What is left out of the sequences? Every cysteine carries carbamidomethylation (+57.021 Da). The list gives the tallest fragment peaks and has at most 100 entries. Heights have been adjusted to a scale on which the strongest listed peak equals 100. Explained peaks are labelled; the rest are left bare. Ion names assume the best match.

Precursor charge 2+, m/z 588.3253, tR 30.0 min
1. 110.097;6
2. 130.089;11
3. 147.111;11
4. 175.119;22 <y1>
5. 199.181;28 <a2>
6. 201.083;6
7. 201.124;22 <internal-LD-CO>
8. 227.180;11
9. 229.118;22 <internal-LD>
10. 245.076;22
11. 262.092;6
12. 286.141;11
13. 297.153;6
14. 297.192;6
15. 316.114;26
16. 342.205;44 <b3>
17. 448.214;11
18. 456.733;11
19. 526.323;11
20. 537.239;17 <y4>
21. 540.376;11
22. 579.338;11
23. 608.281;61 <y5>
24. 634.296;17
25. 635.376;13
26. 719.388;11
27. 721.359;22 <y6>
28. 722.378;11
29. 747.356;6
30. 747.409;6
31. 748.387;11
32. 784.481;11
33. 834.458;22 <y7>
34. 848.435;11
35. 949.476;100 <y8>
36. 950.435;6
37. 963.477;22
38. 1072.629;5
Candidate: LLDIIACTTR
Certainty: very high, 99%
Other possibilities: none in contention
Mods: only the fixed ones
Elemental formula: C50H90N14O16S
Monoisotopic mass: 1174.6380 Da
Cleavages seen: 6 of 9
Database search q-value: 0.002
Protein match: Protein TSS (LOC101498532, A0A1S2YMA8)
Observed mass: 1174.636 Da

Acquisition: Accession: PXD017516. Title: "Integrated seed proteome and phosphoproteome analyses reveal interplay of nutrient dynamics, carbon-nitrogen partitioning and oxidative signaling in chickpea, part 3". Taxonomy: Cicer arietinum. The protease used was trypsin. Recorded on TripleTOF 6600.